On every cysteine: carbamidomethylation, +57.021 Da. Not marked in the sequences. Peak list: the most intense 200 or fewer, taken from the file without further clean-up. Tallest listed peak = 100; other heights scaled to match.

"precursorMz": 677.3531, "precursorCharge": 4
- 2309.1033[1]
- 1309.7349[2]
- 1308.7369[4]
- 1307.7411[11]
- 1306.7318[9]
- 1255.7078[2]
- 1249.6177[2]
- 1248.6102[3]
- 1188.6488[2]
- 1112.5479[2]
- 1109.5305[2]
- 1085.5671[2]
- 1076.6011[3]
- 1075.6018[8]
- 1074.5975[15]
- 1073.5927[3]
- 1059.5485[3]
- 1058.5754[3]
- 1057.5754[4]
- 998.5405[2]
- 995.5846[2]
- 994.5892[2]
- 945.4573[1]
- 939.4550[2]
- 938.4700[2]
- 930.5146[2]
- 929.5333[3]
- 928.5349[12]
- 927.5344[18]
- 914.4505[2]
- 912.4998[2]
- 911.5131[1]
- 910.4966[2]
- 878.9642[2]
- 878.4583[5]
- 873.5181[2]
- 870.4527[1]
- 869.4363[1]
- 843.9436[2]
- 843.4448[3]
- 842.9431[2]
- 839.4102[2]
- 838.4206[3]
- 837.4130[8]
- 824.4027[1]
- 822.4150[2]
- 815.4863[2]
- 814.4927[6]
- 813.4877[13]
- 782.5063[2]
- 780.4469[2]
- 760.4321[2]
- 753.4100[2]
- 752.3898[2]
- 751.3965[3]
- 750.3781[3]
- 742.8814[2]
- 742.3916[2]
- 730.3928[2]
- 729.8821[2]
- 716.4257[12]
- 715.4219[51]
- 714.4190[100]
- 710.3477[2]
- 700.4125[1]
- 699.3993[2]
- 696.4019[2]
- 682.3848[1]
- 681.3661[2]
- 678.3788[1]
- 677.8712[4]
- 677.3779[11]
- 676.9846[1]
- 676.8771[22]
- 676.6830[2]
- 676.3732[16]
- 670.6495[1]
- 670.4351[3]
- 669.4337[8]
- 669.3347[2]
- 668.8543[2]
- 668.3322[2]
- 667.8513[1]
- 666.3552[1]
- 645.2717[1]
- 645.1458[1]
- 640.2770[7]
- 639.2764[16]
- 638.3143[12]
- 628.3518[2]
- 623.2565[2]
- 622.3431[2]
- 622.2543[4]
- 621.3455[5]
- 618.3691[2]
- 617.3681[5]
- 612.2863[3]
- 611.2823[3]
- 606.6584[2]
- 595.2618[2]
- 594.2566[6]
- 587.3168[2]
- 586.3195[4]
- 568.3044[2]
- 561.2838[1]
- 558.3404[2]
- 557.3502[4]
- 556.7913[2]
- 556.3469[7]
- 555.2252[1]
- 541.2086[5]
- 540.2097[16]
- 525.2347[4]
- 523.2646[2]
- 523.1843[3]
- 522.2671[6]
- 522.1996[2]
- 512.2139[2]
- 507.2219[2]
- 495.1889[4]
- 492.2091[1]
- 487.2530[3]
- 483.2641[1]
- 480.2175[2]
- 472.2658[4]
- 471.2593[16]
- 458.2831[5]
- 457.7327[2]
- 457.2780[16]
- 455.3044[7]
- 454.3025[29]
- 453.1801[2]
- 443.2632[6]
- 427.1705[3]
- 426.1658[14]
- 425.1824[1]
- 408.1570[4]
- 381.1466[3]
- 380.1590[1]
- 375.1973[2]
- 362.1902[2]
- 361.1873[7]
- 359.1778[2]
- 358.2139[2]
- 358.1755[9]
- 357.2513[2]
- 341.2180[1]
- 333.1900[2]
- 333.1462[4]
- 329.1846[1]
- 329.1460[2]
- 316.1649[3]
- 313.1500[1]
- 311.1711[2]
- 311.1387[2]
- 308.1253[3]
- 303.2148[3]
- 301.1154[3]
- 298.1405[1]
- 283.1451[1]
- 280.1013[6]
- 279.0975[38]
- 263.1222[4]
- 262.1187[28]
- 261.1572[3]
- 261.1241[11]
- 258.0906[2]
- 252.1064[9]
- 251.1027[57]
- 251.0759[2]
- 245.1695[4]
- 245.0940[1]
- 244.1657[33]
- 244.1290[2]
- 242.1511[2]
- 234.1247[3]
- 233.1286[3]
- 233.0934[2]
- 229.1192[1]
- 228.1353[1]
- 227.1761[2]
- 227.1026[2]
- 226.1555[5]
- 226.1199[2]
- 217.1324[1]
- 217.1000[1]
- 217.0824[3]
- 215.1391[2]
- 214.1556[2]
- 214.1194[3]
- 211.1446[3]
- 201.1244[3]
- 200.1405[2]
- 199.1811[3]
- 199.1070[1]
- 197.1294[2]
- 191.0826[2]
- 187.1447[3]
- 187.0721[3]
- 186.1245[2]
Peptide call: KQLLESFQ[+0.9840]VKPCPEAISEVFNNK [50%] / KQLLESFQVKPCPEAISEVFNNK with an M+1 precursor [15%] / KQ[+0.9840]LLESFQVKPCPEAISEVFNNK [5%]
Ions assigned for the leading candidate: {"1074.5975": "b9+", "358.1755": "y3-NH3+", "1075.6018": "b9+ M+1", "837.4130": "y7+", "522.2671": "y4+", "621.3455": "y5+", "1057.5754": "b9-NH3+", "838.4206": "y7+ M+1", "843.4448": "b14++", "261.1572": "y2+", "1076.6011": "b9+ M+2", "750.3781": "y6+", "1058.5754": "b9-NH3+ M+1", "487.2530": "b12+++", "375.1973": "y3+", "730.3928": "b12++", "1112.5479": "y19++", "699.3993": "b6+", "622.3431": "y5+ M+1", "843.9436": "b14++ M+1", "359.1778": "y3-NH3+ M+1", "311.1711": "y5++", "244.1290": "y2-NH3+", "870.4527": "b15-NH3++", "682.3848": "b6-NH3+"}

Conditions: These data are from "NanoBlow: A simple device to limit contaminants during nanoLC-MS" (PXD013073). Sampled organism(s): Mus musculus. Experimental condition: material: brain tryptic digest; dose: 100 ng peptide injected. Digested with trypsin. Tandem mass spectra were obtained on Q Exactive by means of HCD fragmentation.